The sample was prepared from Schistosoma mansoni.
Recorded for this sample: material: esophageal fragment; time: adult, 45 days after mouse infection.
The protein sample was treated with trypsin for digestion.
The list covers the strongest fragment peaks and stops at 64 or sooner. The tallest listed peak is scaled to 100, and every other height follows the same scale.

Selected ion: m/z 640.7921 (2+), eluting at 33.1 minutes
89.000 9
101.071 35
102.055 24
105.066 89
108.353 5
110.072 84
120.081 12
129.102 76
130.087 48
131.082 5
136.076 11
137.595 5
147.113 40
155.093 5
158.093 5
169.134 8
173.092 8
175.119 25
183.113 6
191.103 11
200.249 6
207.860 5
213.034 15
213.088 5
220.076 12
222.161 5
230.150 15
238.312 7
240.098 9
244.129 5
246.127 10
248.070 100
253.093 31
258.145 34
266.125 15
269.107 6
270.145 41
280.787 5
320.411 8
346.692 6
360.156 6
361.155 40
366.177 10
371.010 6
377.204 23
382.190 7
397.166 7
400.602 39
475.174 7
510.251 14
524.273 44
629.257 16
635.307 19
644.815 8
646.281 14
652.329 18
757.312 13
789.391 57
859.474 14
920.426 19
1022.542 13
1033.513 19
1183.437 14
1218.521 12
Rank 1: SC(cam)LMHQFTEK - very strong
Molecular formula: C54H85N15O17S2; Calculated mass: 1279.5689 Da; Precursor mass error: +0.6 ppm; Backbone bonds with an ion: 7 of 9; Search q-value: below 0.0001; Protein's organism: Schistosoma mansoni; Measured neutral mass: 1279.570 Da
Peak annotations:
ion	m/z
b2	248.07
immonium H	110.07
y1-H2O	129.10
y6	789.39
y1-NH3	130.09
y4	524.27
y1	147.11
b3	361.16
immonium Q	101.07
y2-H2O	258.15
immonium E	102.06
y3	377.20
y8	1033.51
y7	920.43
y5-NH3	635.31
y5	652.33
b5	629.26
int(HQ)	266.13
int(LMHQ)	510.25
b6	757.31
a2	220.08
immonium F	120.08
int(MHQ)	397.17
int(LMH)	382.19
int(MH)	269.11